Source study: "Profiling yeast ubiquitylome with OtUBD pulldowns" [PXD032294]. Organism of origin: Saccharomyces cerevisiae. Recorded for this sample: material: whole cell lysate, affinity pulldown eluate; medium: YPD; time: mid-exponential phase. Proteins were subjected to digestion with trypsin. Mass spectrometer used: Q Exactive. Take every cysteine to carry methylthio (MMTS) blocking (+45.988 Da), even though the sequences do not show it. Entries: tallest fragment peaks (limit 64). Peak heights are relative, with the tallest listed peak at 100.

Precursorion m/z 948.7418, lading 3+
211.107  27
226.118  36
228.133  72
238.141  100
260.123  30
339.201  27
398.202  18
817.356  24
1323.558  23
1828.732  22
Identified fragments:
  817.36 y7
  1323.56 y11
  1828.73 y16
  228.13 b2
  211.11 b2-NH3
  398.20 b4-H2O
  226.12 internal-PQ
  339.20 internal-PQL
Match: VQSTCPQLLEDSSSDDYLDHSM(+15.99)VGR
Confidence: weak, 60%